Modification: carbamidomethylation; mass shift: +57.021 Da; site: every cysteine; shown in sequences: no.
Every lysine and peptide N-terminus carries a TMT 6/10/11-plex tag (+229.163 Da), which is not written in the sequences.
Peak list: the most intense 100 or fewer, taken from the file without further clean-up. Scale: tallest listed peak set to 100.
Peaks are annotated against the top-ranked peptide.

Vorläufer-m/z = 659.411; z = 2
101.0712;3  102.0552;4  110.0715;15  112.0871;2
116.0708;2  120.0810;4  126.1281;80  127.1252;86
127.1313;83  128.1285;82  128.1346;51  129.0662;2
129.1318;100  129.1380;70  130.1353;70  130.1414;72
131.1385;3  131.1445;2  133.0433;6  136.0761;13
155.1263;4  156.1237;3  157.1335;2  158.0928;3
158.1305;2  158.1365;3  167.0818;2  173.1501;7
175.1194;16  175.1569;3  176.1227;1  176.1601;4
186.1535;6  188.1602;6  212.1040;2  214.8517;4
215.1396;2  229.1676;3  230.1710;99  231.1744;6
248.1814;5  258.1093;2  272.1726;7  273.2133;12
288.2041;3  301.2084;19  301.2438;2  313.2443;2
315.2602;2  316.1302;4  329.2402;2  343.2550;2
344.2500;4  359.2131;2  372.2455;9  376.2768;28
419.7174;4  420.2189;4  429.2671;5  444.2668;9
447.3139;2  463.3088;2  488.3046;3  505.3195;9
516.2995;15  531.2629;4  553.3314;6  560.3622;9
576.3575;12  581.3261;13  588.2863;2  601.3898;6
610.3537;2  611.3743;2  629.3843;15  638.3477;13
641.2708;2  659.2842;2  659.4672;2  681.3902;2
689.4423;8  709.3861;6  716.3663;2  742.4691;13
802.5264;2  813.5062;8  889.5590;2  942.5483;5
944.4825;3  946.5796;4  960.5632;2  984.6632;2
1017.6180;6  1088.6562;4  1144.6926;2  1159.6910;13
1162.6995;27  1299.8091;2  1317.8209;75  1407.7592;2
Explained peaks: 102.0552 (imm. E), 126.1281 (tag reporter), 127.1252 (tag reporter), 127.1313 (tag reporter), 128.1285 (tag reporter), 128.1346 (tag reporter), 129.1318 (tag reporter), 129.1380 (tag reporter), 130.1353 (tag reporter), 130.1414 (tag reporter), 131.1385 (tag reporter), 131.1445 (tag reporter), 230.1710 (whole tag), 231.1744 (whole tag isotope), 273.2133 (a1), 301.2084 (b1), 344.2500 (a2), 372.2455 (b2), 376.2768 (y1), 429.2671 (b3), 488.3046 (a4), 505.3195 (y2), 516.2995 (b4), 576.3575 (y3), 601.3898 (a5), 611.3743 (b5-H2O), 629.3843 (b5), 689.4423 (y4), 742.4691 (b6), 802.5264 (y5), 813.5062 (b7), 889.5590 (y6), 942.5483 (b8), 946.5796 (y7), 1017.6180 (y8), 1317.8209 (parent)
Potential peptides:
  AAGSLLAEK [very strong, 99%]
PTMs: only the fixed ones
Explained intensity: 78%
Backbone bonds with an ion: 8 of 8
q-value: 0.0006

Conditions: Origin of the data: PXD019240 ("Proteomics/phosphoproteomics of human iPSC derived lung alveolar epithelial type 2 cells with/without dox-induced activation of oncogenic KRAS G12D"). The sample was sourced from Homo sapiens. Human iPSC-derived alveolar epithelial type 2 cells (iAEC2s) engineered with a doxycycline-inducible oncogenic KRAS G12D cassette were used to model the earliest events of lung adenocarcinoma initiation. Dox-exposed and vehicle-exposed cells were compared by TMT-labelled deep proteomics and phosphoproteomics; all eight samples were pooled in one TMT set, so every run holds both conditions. Sample details: strain: iPSC line with NKX2-1 GFP and SFTPC tdTomato reporters; material: iPSC-derived alveolar epithelial type 2 cells; genotype: doxycycline-inducible KRAS G12D in AAVS1; extract: whole proteome; tmt mix: doxycycline vs vehicle. Digested with trypsin. The mass spectrometer used for acquisition was Q Exactive HF-X. Fragments with a clear isotope pattern were recalculated as singly charged ions.